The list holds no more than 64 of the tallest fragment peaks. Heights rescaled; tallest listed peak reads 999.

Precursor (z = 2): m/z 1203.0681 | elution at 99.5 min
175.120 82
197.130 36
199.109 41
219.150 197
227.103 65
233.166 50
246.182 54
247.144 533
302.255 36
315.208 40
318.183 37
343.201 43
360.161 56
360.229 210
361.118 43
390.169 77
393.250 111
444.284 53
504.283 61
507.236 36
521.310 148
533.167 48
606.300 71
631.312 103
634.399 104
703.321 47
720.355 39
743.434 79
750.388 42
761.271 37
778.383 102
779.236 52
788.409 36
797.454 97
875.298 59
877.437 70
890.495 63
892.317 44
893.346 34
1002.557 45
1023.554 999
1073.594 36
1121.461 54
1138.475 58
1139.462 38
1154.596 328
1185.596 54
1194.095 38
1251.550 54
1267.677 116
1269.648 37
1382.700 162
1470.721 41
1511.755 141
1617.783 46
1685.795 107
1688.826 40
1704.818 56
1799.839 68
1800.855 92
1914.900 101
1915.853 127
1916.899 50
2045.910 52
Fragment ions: {"246.182": "y2", "393.250": "y3", "521.310": "y4", "634.399": "y5", "797.454": "y6", "1023.554": "y8", "1154.596": "y9", "1267.677": "y10", "1382.700": "y11", "1511.755": "y12", "1685.795": "y13", "1799.839": "y14", "2045.910": "y16", "247.144": "b2", "360.229": "b3", "606.300": "b5", "1251.550": "b10", "504.283": "y4-NH3", "703.321": "b6-NH3", "219.150": "a2", "199.109": "int(PE-CO)", "227.103": "int(PE)", "360.161": "int(IMD)", "361.118": "int(MDN)", "390.169": "int(PEY)", "533.167": "int(DNC[Propionamide]E)", "631.312": "int(PEYLQ)", "778.383": "int(PEYLQF)", "1800.855": "y14 13C"}
Putative peptide: VFIMDNC[Propionamide]EDLMPEYLQFVK [0.90]
Cleavages seen: 14 of 18
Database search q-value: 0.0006

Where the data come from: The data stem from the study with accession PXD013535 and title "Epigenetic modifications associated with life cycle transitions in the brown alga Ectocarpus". The sample was taken from Ectocarpus siliculosus. The digest was prepared with trypsin. Spectra were recorded on Q Exactive HF-X using HCD fragmentation.